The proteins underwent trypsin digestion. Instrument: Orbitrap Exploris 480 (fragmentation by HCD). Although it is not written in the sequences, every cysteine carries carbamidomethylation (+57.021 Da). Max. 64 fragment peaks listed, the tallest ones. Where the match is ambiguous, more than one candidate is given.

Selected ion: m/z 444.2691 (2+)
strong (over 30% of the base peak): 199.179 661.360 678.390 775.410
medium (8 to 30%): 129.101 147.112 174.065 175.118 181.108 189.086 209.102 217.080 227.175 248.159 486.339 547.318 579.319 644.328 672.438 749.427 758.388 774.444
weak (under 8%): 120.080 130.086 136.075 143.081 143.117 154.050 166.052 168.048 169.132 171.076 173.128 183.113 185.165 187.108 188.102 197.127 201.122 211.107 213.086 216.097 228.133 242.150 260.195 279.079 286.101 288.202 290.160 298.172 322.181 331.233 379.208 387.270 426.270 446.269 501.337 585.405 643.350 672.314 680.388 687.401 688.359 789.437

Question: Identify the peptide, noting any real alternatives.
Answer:
- LINTSALR - very high, 99%

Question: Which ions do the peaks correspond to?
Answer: y1+ +R (175.12), y2+ +L (288.20), y4+ +SA (446.27), y5+ +T (547.32), y6+ +N (661.36), y7+ +I (774.44), b2+ +LI (227.18), y6-H2O+ (643.35), y6-NH3+ (644.33), y6-H2O++ (322.18), y7-NH3++ (379.21), a2+ (199.18)

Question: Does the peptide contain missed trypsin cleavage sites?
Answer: Count: 0.

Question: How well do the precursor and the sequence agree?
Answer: Theoretical m/z = 444.2691, thus error = 0.0 ppm.

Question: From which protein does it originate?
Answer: Major sperm protein (CELE_M199.2, Q9NAP2), residues 79 to 86; the same sequence is also encoded elsewhere (other genes: 1).

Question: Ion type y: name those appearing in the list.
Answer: y1, y2, y4, y5, y6 and y7.